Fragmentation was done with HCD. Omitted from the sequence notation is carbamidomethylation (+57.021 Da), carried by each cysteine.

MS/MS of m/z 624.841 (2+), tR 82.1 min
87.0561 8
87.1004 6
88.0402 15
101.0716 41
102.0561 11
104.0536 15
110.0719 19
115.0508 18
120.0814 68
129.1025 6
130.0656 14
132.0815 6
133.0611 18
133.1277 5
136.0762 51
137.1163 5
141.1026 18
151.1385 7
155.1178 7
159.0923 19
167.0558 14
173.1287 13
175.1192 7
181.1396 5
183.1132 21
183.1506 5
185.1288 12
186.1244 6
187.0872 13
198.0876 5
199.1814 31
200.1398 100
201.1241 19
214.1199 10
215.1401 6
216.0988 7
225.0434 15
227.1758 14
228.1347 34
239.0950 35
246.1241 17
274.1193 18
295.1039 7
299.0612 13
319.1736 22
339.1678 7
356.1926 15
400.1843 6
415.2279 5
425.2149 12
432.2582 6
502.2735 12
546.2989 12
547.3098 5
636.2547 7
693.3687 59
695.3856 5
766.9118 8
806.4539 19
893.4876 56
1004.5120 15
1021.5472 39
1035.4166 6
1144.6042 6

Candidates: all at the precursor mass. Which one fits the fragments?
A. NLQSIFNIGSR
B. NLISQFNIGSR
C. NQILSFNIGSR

Chosen: A (NLQSIFNIGSR).

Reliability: very high, 99%
Peak annotations: 200.1398 (a2); 120.0814 (F immonium); 693.3687 (y6); 893.4876 (y8); 101.0716 (Q immonium); 1021.5472 (y9); 228.1347 (b2); 319.1736 (y3); 183.1132 (internal SI-H2O); 806.4539 (y7); 201.1241 (internal SI); 1004.5120 (y9-NH3); 356.1926 (b3); 173.1287 (internal SI-CO); 502.2735 (y9-H2O++); 546.2989 (y5); 425.2149 (b4-H2O); 87.0561 (a1); 216.0988 (internal QS); 339.1678 (b3-NH3); 175.1192 (y1); 432.2582 (y4); 198.0876 (internal QS-H2O); 415.2279 (y4-NH3)